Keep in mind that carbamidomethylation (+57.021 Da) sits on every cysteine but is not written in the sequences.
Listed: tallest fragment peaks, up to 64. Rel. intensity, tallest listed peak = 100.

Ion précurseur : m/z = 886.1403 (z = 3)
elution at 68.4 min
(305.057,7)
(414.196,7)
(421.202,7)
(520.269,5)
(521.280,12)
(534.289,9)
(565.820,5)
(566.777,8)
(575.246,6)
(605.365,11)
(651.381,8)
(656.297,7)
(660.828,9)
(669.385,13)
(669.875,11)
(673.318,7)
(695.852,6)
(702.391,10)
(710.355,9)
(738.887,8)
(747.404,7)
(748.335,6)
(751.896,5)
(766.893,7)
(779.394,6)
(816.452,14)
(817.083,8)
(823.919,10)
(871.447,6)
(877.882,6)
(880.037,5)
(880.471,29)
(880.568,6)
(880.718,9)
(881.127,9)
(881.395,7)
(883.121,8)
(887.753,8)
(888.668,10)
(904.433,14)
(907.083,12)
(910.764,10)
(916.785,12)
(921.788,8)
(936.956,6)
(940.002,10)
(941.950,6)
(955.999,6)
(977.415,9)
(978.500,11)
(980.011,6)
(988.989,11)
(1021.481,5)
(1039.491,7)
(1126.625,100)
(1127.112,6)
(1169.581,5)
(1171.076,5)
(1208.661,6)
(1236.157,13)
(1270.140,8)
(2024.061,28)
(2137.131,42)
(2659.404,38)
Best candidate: VSGYIINDDSKQPLPNVNIINTNK - 90%
Formula: C116H190N32O39; Monoisotopic mass: 2655.3868 Da; Share of listed intensity explained: 35%; From protein: CarboxypepD_reg-like domain-containing protein (SAMN05444388_105148, A0A1M5NWE5); Residues: 29-52; Species: Flavobacterium johnsoniae; Precursor neutral mass: 2655.399 Da
Fragment matches:
- y10, 1126.625
- y19, 2137.131
- p-NH3^3+, 880.471
- y18, 2024.061
- y7, 816.452
- b12^2+, 660.828
- internal PNVNII, 651.381
- b7, 747.404
- b16^2+, 871.447
- b5, 520.269

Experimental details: The sample was obtained from Flavobacterium johnsoniae. Sample conditions: medium: CYE medium. Digestion of the proteins employed trypsin. Spectra from timsTOF Pro.